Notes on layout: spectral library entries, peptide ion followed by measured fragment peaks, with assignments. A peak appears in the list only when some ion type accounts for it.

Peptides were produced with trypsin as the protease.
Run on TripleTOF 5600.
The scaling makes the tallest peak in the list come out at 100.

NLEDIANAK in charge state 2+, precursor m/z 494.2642
84.08 / 4 "imm K-NH3"; 86.10 / 71 "imm L/I"; 87.06 / 6 "a(1)"; 88.04 / 23 "imm D"
102.06 / 5 "imm E"; 147.11 / 5 "y(1)"; 200.14 / 99 "a(2)"; 201.12 / 12 "y(2)-NH3"
211.10 / 7 "b(2)-NH3"; 218.15 / 8 "y(2)"; 228.13 / 40 "b(2)"; 229.12 / 6 "internal DI"
245.08 / 4 "internal ED"; 315.16 / 7 "y(3)-NH3"; 332.19 / 17 "y(3)"; 340.15 / 4 "b(3)-NH3"
357.18 / 6 "b(3)"; 358.16 / 5 "internal LED"; 386.21 / 4 "y(4)-NH3"; 403.23 / 28 "y(4)"
472.19 / 3 "b(4)"; 485.25 / 4 "parent-H2O++"; 516.31 / 16 "y(5)"; 614.30 / 4 "y(6)-NH3"
631.34 / 72 "y(6)"; 742.37 / 20 "y(7)-H2O"; 743.34 / 6 "y(7)-NH3"; 760.39 / 100 "y(7)"
873.47 / 16 "y(8)"
Confidence: almost certain, 99%